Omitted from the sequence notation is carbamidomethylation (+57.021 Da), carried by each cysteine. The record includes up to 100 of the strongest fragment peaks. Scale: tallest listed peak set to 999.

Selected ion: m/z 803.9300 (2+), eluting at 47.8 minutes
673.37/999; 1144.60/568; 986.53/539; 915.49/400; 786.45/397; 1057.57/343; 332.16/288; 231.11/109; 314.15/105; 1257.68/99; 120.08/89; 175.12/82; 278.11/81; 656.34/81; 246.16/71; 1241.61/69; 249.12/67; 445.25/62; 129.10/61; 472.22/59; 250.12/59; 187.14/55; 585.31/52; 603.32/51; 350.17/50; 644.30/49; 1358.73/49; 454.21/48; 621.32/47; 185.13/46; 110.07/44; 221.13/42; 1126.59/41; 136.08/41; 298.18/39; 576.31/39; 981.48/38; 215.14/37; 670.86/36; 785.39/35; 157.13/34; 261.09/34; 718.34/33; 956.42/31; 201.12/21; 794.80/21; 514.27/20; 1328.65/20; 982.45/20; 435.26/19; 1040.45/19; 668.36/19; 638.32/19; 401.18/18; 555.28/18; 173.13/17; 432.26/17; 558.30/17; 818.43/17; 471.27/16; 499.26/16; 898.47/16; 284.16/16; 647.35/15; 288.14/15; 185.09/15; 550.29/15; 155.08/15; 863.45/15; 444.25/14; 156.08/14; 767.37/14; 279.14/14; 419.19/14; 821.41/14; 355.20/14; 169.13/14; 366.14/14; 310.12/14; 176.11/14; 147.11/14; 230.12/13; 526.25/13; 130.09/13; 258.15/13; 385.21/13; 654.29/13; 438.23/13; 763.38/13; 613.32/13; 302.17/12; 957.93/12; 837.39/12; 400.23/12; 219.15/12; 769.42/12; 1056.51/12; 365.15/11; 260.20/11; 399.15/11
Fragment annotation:
m/z 175.12: y1+
m/z 432.26: y4+
m/z 576.31: y6+
m/z 673.37: y7+
m/z 786.45: y8+
m/z 915.49: y9+
m/z 986.53: y10+
m/z 1057.57: y11+
m/z 1144.60: y12+
m/z 1257.68: y13+
m/z 1358.73: y14+
m/z 249.12: b2+
m/z 350.17: b3+
m/z 550.29: b5+
m/z 821.41: b8+
m/z 558.30: y6-H2O+
m/z 656.34: y7-NH3+
m/z 769.42: y8-NH3+
m/z 898.47: y9-NH3+
m/z 1126.59: y12-H2O+
m/z 670.86: y14-H2O++
m/z 231.11: b2-H2O+
m/z 332.16: b3-H2O+
m/z 445.25: b4-H2O+
m/z 603.32: b6-H2O+
m/z 221.13: a2+
m/z 155.08: int. PG
m/z 173.13: int. LS-CO
m/z 187.14: int. TL-CO
m/z 201.12: int. LS
m/z 215.14: int. TL
m/z 230.12: int. SAA
m/z 258.15: int. SAV
m/z 284.16: int. TLS-H2O
m/z 302.17: int. TLS
m/z 355.20: int. LPGS
m/z 385.21: int. AAEL
m/z 499.26: int. PGSSAV
m/z 120.08: imm(F)
Leading candidate: FTTLSAAELPGSSAVR
Assignment confidence: 99%
Modified residues: none
Calculated monoisotopic mass: 1605.8362 Da
Precursor error: +5.7 ppm
Explained intensity: 74%
From protein: Raftlin (RFTN1, Q14699)
Position in protein: 43-58
Observed mass: 1605.845 Da

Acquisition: The origin of the sample is Homo sapiens. Method used for fragmentation: HCD.